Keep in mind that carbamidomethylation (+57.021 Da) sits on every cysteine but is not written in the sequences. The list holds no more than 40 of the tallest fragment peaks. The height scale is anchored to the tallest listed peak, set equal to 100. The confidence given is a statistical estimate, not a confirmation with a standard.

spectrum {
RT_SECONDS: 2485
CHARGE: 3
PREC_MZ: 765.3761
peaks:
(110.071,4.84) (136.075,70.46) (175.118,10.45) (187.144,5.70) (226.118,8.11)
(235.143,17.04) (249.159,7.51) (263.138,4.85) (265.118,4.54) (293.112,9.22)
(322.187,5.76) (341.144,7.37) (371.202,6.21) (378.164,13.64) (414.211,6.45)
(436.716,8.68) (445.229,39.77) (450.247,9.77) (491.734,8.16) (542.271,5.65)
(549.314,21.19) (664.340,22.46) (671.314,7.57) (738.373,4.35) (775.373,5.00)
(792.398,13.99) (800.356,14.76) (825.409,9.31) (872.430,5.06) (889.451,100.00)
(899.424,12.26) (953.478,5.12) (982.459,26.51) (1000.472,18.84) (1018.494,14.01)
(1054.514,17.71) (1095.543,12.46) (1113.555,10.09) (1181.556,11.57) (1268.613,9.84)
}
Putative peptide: LYHQEEVTLYEPQDVQFR [high]
PTMs: none; Elemental formula: C104H152N26O33; Monoisotopic mass: 2293.1015 Da; Explained intensity: 84%; Cleavages seen: 15 of 17; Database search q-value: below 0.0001
Explained peaks: 110.071 -> imm(H) | 136.075 -> imm(Y) | 175.118 -> y1+ | 226.118 -> int PQ | 249.159 -> a2+ | 265.118 -> int YE-CO | 293.112 -> int YE | 322.187 -> y2+ | 341.144 -> int PQD | 414.211 -> b3+ | 436.716 -> y7-NH3++ | 445.229 -> y7++ | 450.247 -> y3+ | 491.734 -> b8-H2O++ | 542.271 -> b4+ | 549.314 -> y4+ | 664.340 -> y5+ | 671.314 -> b5+ | 775.373 -> y6-NH3+ | 792.398 -> y6+ | 800.356 -> b6+ | 872.430 -> y7-NH3+ | 889.451 -> y7+ | 899.424 -> b7+ | 982.459 -> b8-H2O+ | 1000.472 -> b8+ | 1018.494 -> y8+ | 1095.543 -> b9-H2O+ | 1113.555 -> b9+ | 1181.556 -> y9+

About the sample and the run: Digestion protease: trypsin. Run on Q Exactive, fragmented with HCD.